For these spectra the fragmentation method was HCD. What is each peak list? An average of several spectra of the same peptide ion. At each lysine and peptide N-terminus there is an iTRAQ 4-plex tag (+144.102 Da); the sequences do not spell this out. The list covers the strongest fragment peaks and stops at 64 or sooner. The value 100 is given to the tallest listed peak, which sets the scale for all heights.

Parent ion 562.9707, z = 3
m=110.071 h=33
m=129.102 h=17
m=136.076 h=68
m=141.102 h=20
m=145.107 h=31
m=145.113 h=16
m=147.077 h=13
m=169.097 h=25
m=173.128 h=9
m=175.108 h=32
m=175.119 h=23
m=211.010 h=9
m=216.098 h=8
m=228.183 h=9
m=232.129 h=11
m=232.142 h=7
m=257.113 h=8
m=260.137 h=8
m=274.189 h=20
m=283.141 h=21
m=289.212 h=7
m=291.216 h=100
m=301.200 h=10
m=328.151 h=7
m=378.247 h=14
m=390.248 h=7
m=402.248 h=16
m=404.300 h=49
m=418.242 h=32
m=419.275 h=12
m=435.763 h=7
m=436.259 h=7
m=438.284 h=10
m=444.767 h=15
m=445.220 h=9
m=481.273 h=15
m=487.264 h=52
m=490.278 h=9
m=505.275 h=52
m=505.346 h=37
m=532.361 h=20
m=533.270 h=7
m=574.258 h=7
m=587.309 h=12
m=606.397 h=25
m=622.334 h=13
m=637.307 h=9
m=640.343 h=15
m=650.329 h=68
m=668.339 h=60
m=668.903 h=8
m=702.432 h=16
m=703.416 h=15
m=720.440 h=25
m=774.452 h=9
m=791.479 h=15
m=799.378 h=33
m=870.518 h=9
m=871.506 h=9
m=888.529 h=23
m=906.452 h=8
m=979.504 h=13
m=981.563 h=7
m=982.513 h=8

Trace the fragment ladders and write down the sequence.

Precursor m/z = 562.9707, charge = 3+, neutral mass = 1685.890 Da.

In the y series, reading runs from the C-terminus and begins at water plus a proton (19.018):
y1 291.216: +272.198 = K(+144.10)
y2 404.300: +113.084 = L/I
y3 505.346: +101.046 = T
y4 606.397: +101.051 = T
y5 720.440: +114.043 = N
y6 791.479: +71.039 = A
y7 888.529: +97.050 = P
Remainder from the last y ion to MH+: 798.37 = a gap of unknown composition

b ladder, read from the N-terminal end, beginning with a proton (1.007):
b1 232.142: +231.135 = S with the terminal +144.10
b3 418.242: +186.100 = maybe S + V; order not shown
b4 505.275: +87.033 = S
b5 668.339: +163.064 = Y
b6 799.378: +131.039 = M

Combined: S(186.100 Da)SYMPANTTLK. These steps give only the mass of each gap. Read L as L or I.

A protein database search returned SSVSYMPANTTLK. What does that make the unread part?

SV accounts for the 186.100 gap (calc. 186.100).
The peptide's calculated mass is 1685.890 Da.

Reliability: 99%
Labelled peaks: 136.08 [imm. Y]; 141.10 [int PA-CO]; 145.11 [tag ion]; 169.10 [int PA]; 216.10 [int NT]; 232.14 [b1]; 274.19 [y1-NH3]; 283.14 [int PAN]; 291.22 [y1]; 390.25 [a3]; 404.30 [y2]; 418.24 [b3]; 435.76 [y7-H2O^2]; 436.26 [y7-NH3^2]; 444.77 [y7^2]; 487.26 [b4-H2O]; 505.28 [b4]; 505.35 [y3]; 606.40 [y4]; 640.34 [a5]; 650.33 [b5-H2O]; 668.34 [b5]; 702.43 [y5-H2O]; 703.42 [y5-NH3]; 720.44 [y5]; 774.45 [y6-NH3]; 791.48 [y6]; 799.38 [b6]; 870.52 [y7-H2O]; 871.51 [y7-NH3]; 888.53 [y7]